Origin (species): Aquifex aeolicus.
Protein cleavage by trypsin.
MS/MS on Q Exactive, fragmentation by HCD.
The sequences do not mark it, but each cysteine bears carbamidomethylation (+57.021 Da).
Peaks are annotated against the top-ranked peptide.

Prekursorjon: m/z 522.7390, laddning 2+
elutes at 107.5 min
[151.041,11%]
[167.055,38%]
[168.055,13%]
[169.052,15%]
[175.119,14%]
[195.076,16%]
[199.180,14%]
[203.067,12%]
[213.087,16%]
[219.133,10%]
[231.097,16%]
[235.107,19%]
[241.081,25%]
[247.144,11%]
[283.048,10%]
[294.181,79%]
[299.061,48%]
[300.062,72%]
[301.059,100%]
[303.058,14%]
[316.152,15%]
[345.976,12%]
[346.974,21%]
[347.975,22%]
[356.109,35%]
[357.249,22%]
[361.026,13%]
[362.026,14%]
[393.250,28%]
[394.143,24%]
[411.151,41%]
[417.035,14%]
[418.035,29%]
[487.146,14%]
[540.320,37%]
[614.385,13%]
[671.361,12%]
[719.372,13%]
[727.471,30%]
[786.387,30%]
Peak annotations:
231.097 → a2+
241.081 → b2-H2O+
294.181 → y2+
356.109 → b3-H2O+
393.250 → y3+
394.143 → internal DMF
487.146 → b4-H2O+
540.320 → y4+
671.361 → y5+
786.387 → y6+
Best hit: EEDMFVFK
Assignment confidence: confident, 99%
Other contenders: none
Elemental formula: C48H69N9O15S; Mass error: +0.1 ppm; Cleavages seen: 5 of 7; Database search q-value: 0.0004; Protein: Cytochrome c peroxidase (cpx, O66533); Protein positions: 269-276; Taxon: Aquifex aeolicus; Observed mass: 1043.463 Da; Order taken from the database: F7-K8